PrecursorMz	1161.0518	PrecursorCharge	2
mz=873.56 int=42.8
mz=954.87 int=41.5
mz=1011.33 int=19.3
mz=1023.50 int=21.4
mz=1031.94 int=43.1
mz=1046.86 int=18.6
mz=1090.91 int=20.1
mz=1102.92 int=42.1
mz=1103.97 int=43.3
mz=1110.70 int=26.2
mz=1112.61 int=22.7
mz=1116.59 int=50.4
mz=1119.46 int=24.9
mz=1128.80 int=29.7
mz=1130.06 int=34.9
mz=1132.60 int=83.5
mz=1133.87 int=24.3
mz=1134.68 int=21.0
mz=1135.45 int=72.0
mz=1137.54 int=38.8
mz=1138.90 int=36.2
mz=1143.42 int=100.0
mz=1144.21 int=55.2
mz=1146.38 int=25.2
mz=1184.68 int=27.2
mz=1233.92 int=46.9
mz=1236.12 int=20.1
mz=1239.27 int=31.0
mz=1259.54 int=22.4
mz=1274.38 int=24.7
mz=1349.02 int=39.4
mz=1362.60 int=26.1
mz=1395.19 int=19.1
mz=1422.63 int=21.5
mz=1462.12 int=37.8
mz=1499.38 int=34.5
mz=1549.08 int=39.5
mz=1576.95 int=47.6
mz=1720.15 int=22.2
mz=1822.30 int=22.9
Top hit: EGNLSTGNSLDMTQQDEQLIK
Assignment confidence: almost certain
Elemental formula: C94H157N27O39S; Precursor error: +1.6 ppm; Share of listed intensity explained: 27%; Cleavages seen: 10 of 20; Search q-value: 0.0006; Measured neutral mass: 2320.089 Da
Interpreted peaks: b15 (1576.95), y10 (1233.92), y7 (873.56), y9 (1102.92), y17^2 (954.87), y13 (1549.08), y11 (1349.02), y12 (1462.12), y15 (1720.15), y18^2 (1011.33)

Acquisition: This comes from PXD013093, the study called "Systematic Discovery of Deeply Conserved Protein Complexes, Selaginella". Source species: Selaginella moellendorffii. Recorded for this sample: run type: fraction series; material: green tissue; extract: native protein extract, size exclusion chromatography; fraction: SEC fraction 04. The proteins underwent trypsin digestion. The peptides were measured on Orbitrap Fusion Lumos. Expect fragment mass errors of up to 0.5 m/z.